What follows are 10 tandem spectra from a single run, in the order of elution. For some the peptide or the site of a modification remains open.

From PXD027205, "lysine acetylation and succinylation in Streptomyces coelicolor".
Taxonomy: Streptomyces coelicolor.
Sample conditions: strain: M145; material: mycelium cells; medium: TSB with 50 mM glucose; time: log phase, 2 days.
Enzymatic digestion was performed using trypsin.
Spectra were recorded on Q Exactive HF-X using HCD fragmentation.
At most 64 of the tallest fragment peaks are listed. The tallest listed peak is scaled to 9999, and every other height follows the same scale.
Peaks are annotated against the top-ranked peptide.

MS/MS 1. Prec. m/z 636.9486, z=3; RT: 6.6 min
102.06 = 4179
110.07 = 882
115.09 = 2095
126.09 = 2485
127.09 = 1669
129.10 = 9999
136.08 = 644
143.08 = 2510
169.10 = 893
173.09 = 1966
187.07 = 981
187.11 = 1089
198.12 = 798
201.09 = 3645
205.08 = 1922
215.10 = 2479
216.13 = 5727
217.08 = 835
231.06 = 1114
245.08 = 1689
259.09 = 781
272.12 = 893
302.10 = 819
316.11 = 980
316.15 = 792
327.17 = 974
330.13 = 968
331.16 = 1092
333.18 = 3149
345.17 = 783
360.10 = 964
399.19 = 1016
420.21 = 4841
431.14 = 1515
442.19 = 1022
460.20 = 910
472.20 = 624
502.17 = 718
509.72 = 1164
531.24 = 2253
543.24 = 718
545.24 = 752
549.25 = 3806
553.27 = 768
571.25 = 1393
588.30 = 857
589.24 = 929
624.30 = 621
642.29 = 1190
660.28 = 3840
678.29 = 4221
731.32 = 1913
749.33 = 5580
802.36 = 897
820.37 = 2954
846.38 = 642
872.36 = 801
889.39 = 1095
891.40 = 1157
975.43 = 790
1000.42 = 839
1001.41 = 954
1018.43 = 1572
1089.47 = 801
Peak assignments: 205.08 [y2 +DA], 333.18 [y3 +K], 420.21 [y4 +S], 549.25 [y5 +E], 678.29 [y6 +E], 749.33 [y7 +A], 820.37 [y8 +A], 891.40 [y9 +A], 215.10 [b2 +VD], 316.15 [b3 +T], 588.30 [b5 +TK[Carbamyl]], 889.39 [b8 +ADD], 1018.43 [b9 +E], 509.72 [b9(2+)], 1089.47 [b10 +A], 545.24 [b10(2+)], 187.07 [y2-H2O], 531.24 [y5-H2O], 660.28 [y6-H2O], 731.32 [y7-H2O], 802.36 [y8-H2O], 399.19 [b4-H2O], 872.36 [b8-NH3], 1000.42 [b9-H2O], 1001.41 [b9-NH3], 187.11 [a2], 115.09 [AA-CO internal], 143.08 [AA internal], 173.09 [EA-CO internal], 198.12 [SK-H2O internal], 201.09 [EA internal], 216.13 [SK internal], 217.08 [DT internal], 231.06 [DD internal], 245.08 [DE internal], 259.09 [EE internal], 272.12 [EAA internal], 302.10 [ADD internal], 316.11 [DEA internal], 327.17 [ESK-H2O internal], 330.13 [AEE internal], 331.16 [SKD internal], 345.17 [ESK internal], 360.10 [DDE internal], 431.14 [ADDE internal], 460.20 [ESKD internal], 102.06 [immonium E]
Suggested sequence: VDTTK[Carbamyl]ADDEAAAEESKDA - highly likely
Elemental formula: C75H121N21O37 | Precursor error: +0.4 ppm

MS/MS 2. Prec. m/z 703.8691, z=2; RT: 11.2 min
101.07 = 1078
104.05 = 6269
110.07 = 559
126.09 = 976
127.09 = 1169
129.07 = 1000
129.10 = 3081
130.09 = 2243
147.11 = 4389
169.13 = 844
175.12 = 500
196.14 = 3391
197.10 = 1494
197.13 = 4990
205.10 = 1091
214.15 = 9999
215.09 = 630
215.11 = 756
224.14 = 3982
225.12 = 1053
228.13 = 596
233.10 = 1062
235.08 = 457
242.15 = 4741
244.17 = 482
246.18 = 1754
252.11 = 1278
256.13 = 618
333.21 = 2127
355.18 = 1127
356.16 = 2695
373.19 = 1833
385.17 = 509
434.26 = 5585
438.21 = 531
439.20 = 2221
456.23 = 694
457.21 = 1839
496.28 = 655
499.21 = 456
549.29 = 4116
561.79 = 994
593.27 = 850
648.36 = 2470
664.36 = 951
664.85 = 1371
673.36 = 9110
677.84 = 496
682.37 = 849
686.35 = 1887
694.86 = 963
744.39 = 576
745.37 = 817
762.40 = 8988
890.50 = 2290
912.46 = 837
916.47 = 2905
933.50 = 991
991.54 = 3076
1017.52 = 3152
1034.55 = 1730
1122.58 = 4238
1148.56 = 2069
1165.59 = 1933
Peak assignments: 147.11 [y1 +K], 246.18 [y2 +V], 333.21 [y3 +S], 434.26 [y4 +T], 549.29 [y5 +D], 648.36 [y6 +V], 762.40 [y7 +N], 933.50 [y8 +K[Carbamyl]], 1034.55 [y9 +T], 1165.59 [y10 +M], 242.15 [b2 +QL], 373.19 [b3 +M], 129.10 [y1-H2O], 130.09 [y1-NH3], 744.39 [y7-H2O], 745.37 [y7-NH3], 916.47 [y8-NH3], 1017.52 [y9-NH3], 1148.56 [y10-NH3], 224.14 [b2-H2O], 225.12 [b2-NH3], 355.18 [b3-H2O], 356.16 [b3-NH3], 456.23 [b4-H2O], 457.21 [b4-NH3], 101.07 [a1], 214.15 [a2], 694.86 [p-H2O(2+)], 205.10 [MT-CO internal], 215.09 [MT-H2O internal], 233.10 [MT internal], 104.05 [immonium M]
Suggested sequence: QLMTK[Carbamyl]NVDTSVK - highly likely
Elemental formula: C58H103N17O21S | Precursor error: +0.1 ppm

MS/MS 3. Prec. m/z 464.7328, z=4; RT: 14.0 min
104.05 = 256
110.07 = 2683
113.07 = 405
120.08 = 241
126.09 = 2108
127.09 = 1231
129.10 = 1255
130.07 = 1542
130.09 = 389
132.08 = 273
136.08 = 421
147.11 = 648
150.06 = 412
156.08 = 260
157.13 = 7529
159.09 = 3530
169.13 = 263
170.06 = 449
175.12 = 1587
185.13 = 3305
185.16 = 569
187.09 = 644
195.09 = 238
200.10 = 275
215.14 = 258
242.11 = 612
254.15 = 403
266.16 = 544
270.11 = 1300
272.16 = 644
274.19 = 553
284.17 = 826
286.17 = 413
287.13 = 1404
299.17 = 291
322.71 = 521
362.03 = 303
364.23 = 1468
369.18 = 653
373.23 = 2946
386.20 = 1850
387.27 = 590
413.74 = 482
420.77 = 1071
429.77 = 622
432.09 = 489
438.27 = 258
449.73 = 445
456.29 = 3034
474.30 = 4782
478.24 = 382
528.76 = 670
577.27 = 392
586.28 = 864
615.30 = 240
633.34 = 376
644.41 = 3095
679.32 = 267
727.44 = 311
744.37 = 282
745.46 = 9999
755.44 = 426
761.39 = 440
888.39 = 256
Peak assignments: 147.11 [y1 +K], 284.17 [y2 +H], 633.34 [y5 +SYV], 761.39 [y6 +Q], 449.73 [y7(2+) +H], 478.24 [y8(2+) +G], 528.76 [y9(2+) +T], 586.28 [y10(2+) +D], 679.32 [y11(2+) +W], 287.13 [b2 +DK[Carbamyl]], 386.20 [b3 +V], 129.10 [y1-H2O], 130.09 [y1-NH3], 266.16 [y2-H2O], 744.37 [y6-NH3], 577.27 [y10-H2O(2+)], 270.11 [b2-NH3], 369.18 [b3-NH3], 110.07 [immonium H], 136.08 [immonium Y], 159.09 [immonium W]
Suggested sequence: DK[Carbamyl]VLWDTGHQSYVHK - highly likely
Elemental formula: C83H122N24O25 | Precursor error: +0.4 ppm

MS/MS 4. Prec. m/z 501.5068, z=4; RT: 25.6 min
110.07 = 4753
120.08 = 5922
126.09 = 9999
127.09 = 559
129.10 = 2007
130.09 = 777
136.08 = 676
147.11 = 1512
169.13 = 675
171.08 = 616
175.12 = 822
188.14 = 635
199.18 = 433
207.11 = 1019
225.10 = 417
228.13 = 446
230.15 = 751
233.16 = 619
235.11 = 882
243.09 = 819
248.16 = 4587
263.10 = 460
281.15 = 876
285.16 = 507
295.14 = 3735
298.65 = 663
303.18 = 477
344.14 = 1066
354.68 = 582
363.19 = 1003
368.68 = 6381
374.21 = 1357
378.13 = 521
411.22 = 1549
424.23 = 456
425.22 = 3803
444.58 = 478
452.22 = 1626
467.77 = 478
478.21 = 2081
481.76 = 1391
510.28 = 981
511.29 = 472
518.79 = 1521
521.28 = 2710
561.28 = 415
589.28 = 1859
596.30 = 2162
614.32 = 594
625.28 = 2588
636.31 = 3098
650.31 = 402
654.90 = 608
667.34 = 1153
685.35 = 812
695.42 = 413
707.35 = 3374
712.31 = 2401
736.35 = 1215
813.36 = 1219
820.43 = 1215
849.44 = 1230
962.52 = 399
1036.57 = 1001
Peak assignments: 147.11 [y1 +K], 248.16 [y2 +T], 363.19 [y3 +D], 478.21 [y4 +D], 625.28 [y5 +F], 712.31 [y6 +S], 813.36 [y7 +T], 225.10 [b2 +HS], 452.22 [b4 +NL], 589.28 [b5 +H], 295.14 [b5(2+)], 736.35 [b6 +F], 368.68 [b6(2+)], 849.44 [b7 +I], 425.22 [b7(2+)], 962.52 [b8 +I], 481.76 [b8(2+)], 510.28 [b9(2+) +G], 129.10 [y1-H2O], 130.09 [y1-NH3], 230.15 [y2-H2O], 424.23 [a4], 561.28 [a5], 207.11 [SF-CO internal], 228.13 [NL internal], 235.11 [SF internal], 263.10 [FD internal], 378.13 [FDD internal], 110.07 [immonium H], 120.08 [immonium F], 126.09 [immonium K(ac)-NH3]
Suggested sequence: HSNLHFIIGK[Acetyl]TSFDDTK with an M+1 precursor - almost certain
Elemental formula: C90H136N24O28

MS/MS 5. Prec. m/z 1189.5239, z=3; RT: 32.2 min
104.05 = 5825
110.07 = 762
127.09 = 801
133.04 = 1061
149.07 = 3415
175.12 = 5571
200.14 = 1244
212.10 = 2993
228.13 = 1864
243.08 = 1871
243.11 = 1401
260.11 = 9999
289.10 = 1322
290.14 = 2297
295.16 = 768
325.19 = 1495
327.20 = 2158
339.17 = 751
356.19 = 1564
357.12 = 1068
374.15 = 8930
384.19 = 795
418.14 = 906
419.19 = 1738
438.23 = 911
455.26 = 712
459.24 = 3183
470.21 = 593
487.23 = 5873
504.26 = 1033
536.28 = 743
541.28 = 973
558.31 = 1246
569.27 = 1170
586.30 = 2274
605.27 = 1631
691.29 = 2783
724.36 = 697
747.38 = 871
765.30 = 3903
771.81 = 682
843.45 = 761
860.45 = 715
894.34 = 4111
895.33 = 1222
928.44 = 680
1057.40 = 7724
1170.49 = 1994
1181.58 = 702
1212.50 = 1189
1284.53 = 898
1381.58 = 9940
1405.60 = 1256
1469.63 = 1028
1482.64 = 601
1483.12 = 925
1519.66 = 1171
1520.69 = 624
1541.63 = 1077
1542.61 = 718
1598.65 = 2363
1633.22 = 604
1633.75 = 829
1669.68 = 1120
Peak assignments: 175.12 [y1 +R], 290.14 [y2 +D], 419.19 [y3 +E], 605.27 [y4 +W], 765.30 [y5 +C[Carbamidomethyl]], 894.34 [y6 +E], 1057.40 [y7 +Y], 1170.49 [y8 +I], 1284.53 [y9 +N], 1381.58 [y10 +P], 691.29 [y10(2+)], 1598.65 [y12 +GC[Carbamidomethyl]], 1669.68 [y13 +A], 1212.50 [y19(2+)], 260.11 [b2 +MQ], 374.15 [b3 +N], 487.23 [b4 +L], 586.30 [b5 +V], 243.08 [b2-NH3], 357.12 [b3-NH3], 470.21 [b4-NH3], 569.27 [b5-NH3], 459.24 [a4], 558.31 [a5], 200.14 [NL-CO internal], 212.10 [PN internal], 228.13 [NL internal], 243.11 [QN internal], 289.10 [C[Carbamidomethyl]Q internal], 325.19 [PNI internal], 327.20 [NLV internal], 356.19 [QNL internal], 418.14 [C[Carbamidomethyl]QE internal], 455.26 [QNLV internal], 104.05 [immonium M], 110.07 [immonium H], 133.04 [immonium C(cam)]
Suggested sequence: MQNLVK[Acetyl]SEGLHTVC[Carbamidomethyl]QEAGC[Carbamidomethyl]PNIYEC[Carbamidomethyl]WEDR with an M+1 precursor - almost certain
Elemental formula: C149H229N43O51S4

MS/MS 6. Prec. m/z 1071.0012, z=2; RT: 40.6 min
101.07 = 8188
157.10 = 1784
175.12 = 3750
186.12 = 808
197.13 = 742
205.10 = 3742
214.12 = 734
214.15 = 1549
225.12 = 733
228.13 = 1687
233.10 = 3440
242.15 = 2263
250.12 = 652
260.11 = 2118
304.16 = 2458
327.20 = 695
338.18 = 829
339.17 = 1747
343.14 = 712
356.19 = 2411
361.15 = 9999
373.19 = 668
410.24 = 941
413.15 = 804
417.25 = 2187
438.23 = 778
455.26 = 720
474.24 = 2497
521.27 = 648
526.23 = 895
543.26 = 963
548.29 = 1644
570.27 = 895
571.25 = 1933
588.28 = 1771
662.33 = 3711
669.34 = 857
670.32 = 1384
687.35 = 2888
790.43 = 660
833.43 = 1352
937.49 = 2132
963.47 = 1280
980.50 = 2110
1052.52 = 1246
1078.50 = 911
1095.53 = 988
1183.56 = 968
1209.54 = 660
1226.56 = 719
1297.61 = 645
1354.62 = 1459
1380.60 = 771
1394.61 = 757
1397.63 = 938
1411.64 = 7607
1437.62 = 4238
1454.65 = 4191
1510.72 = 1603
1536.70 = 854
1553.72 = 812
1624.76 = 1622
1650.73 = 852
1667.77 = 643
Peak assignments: 175.12 [y1 +R], 304.16 [y2 +E], 417.25 [y3 +L], 548.29 [y4 +M], 662.33 [y5 +N], 833.43 [y6 +K[Carbamyl]], 980.50 [y7 +F], 1095.53 [y8 +D], 1226.56 [y9 +M], 1397.63 [y11 +GN], 1454.65 [y12 +G], 1553.72 [y13 +V], 1667.77 [y14 +N], 233.10 [b2 +TM], 361.15 [b3 +Q], 474.24 [b4 +L], 588.28 [b5 +N], 687.35 [b6 +V], 963.47 [y7-NH3], 1078.50 [y8-NH3], 1209.54 [y9-NH3], 1380.60 [y11-NH3], 1437.62 [y12-NH3], 1536.70 [y13-NH3], 1650.73 [y14-NH3], 343.14 [b3-H2O], 570.27 [b5-H2O], 571.25 [b5-NH3], 669.34 [b6-H2O], 670.32 [b6-NH3], 205.10 [a2], 157.10 [VG internal], 186.12 [NV-CO internal], 214.12 [NV internal], 214.15 [QL-CO internal], 228.13 [LN internal], 242.15 [QL internal], 260.11 [MQ internal], 327.20 [LNV internal], 356.19 [QLN internal], 373.19 [MQL internal], 455.26 [QLNV internal], 101.07 [immonium Q]
Suggested sequence: TMQLNVGGNMDFK[Carbamyl]NMLER - highly likely
Elemental formula: C88H145N27O29S3 | Precursor error: +0.7 ppm

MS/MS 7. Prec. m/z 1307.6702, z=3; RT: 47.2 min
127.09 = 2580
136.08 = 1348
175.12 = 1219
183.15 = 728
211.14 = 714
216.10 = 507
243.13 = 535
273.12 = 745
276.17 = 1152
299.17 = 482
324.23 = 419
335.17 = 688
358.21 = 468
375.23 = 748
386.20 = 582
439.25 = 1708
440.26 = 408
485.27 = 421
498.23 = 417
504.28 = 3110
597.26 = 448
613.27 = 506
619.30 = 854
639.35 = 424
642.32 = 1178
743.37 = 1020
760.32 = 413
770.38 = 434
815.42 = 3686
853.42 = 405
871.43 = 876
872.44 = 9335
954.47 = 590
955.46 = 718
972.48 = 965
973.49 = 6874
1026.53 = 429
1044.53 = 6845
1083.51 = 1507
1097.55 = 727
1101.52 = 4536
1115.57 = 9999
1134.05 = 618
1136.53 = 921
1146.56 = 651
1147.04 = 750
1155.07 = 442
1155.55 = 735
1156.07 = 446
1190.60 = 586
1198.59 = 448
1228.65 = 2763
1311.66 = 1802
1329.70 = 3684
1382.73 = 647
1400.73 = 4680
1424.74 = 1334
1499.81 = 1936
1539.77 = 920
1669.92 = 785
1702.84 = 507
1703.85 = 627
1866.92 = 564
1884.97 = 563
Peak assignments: 175.12 [y1 +R], 276.17 [y2 +T], 375.23 [y3 +V], 504.28 [y4 +E], 619.30 [y5 +D], 815.42 [y7 +PV], 872.44 [y8 +G], 973.49 [y9 +T], 1044.53 [y10 +A], 1115.57 [y11 +A], 1228.65 [y12 +I], 1329.70 [y13 +T], 1400.73 [y14 +A], 1499.81 [y15 +V], 1669.92 [y17 +GL], 243.13 [b2 +LE], 642.32 [b5 +VYH], 743.37 [b6 +T], 871.43 [b7 +Q], 972.48 [b8 +T], 1101.52 [b9 +E], 1311.66 [b11 +PI], 1424.74 [b12 +I], 1539.77 [b13 +D], 770.38 [b13(2+)], 1702.84 [b14 +Y], 358.21 [y3-NH3], 1026.53 [y10-H2O], 1097.55 [y11-H2O], 1382.73 [y14-H2O], 853.42 [b7-H2O], 954.47 [b8-H2O], 1083.51 [b9-H2O], 183.15 [PI-CO internal], 211.14 [PI internal], 216.10 [SQ internal], 273.12 [SQG internal], 299.17 [QGL internal], 324.23 [PII internal], 386.20 [K[Acetyl]SQ internal], 439.25 [PIID internal], 136.08 [immonium Y], 955.46 [b8-H2O M+1], 1703.85 [b14 M+1]
Suggested sequence: LEVYHTQTEPIIDYYK[Acetyl]SQGLVATIAATGPVDEVTR with an M+1 precursor - almost certain
Elemental formula: C176H275N43O58

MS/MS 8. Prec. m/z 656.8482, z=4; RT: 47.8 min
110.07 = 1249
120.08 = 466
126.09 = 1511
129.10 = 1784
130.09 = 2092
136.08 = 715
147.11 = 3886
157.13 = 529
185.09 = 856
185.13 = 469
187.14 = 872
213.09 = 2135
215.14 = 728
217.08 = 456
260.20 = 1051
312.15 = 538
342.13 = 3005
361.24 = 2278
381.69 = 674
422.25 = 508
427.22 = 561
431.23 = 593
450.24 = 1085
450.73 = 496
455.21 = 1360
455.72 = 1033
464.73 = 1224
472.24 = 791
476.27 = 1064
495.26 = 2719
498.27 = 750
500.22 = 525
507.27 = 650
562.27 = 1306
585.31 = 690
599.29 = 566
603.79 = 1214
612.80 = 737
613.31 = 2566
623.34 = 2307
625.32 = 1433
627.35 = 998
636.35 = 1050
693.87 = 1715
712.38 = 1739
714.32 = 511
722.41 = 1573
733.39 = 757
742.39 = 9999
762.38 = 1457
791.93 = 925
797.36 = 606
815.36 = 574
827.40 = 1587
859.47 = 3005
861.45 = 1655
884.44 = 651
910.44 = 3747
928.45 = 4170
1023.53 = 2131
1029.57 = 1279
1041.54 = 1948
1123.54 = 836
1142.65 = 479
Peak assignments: 147.11 [y1 +K], 260.20 [y2 +I], 361.24 [y3 +T], 476.27 [y4 +D], 623.34 [y5 +F], 722.41 [y6 +V], 859.47 [y7 +H], 1029.57 [y8 +K[Acetyl]], 1142.65 [y9 +L], 636.35 [y10(2+) +E], 693.87 [y11(2+) +D], 742.39 [y12(2+) +P], 495.26 [y12(3+)], 791.93 [y13(2+) +V], 185.13 [b2 +IA], 450.24 [b4 +QH], 613.31 [b5 +Y], 712.38 [b6 +V], 827.40 [b7 +D], 928.45 [b8 +T], 464.73 [b8(2+)], 1041.54 [b9 +L], 129.10 [y1-H2O], 130.09 [y1-NH3], 627.35 [y10-H2O(2+)], 733.39 [y12-H2O(2+)], 910.44 [b8-H2O], 455.72 [b8-H2O(2+)], 1023.53 [b9-H2O], 157.13 [a2], 422.25 [a4], 585.31 [a5], 185.09 [PD-CO internal], 187.14 [TL-CO internal], 213.09 [PD internal], 215.14 [TL internal], 217.08 [DT internal], 312.15 [VPD internal], 342.13 [PDE internal], 455.21 [PDEL internal], 500.22 [AQHY internal], 625.32 [PDELK[Acetyl] internal], 762.38 [PDELK[Acetyl]H internal], 110.07 [immonium H], 120.08 [immonium F], 126.09 [immonium K(ac)-NH3], 136.08 [immonium Y]
Suggested sequence: IAQHYVDTLVPDELK[Acetyl]HVFDTIK with an M+1 precursor - almost certain
Elemental formula: C121H187N29O36

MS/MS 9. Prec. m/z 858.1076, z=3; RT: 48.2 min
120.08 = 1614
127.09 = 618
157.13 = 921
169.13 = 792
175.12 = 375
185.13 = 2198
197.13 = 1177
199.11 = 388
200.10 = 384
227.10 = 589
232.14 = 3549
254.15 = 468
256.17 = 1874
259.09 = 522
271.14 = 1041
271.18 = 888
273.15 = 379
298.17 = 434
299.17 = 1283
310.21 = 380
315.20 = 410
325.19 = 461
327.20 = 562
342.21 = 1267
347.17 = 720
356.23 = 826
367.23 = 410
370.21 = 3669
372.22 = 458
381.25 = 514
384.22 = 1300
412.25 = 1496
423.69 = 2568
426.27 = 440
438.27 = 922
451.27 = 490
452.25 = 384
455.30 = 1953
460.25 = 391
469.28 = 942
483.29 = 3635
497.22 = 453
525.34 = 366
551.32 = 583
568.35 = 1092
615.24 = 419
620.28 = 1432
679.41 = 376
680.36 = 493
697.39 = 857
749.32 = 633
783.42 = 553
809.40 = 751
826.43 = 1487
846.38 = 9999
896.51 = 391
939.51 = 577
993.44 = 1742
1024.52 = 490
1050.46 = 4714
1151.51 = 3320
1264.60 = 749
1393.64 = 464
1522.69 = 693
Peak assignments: none
Suggested sequence: not identified

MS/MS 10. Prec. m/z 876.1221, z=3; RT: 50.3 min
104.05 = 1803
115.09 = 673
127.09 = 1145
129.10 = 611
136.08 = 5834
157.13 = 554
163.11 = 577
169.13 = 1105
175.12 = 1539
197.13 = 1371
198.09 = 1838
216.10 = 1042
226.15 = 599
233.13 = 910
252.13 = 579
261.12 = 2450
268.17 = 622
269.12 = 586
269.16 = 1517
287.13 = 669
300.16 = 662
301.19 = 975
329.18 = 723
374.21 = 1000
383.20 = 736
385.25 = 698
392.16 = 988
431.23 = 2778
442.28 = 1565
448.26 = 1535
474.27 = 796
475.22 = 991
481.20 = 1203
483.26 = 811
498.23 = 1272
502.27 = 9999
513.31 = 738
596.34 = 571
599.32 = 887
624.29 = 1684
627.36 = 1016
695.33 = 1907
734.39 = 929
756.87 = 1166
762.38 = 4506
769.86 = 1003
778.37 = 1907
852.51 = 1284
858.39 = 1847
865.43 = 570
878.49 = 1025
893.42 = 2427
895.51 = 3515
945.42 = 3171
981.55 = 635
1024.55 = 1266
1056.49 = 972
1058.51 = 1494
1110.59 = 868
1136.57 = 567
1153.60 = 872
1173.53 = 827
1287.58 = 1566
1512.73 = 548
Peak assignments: 175.12 [y1 +R], 385.25 [y3 +PL], 442.28 [y4 +G], 513.31 [y5 +A], 627.36 [y6 +N], 895.51 [y8 +PK[Carbamyl]], 448.26 [y8(2+)], 1024.55 [y9 +E], 1153.60 [y10 +E], 216.10 [b3 +GSA], 329.18 [b4 +I], 878.49 [y8-NH3], 1136.57 [y10-NH3], 198.09 [b3-H2O], 483.26 [b6-H2O], 596.34 [b7-H2O], 301.19 [a4], 268.17 [GPL internal], 383.20 [PK[Carbamyl]N internal], 104.05 [immonium M]
Suggested sequence: GSAIATLTAVMTENLEEPK[Carbamyl]NAGPLR - about even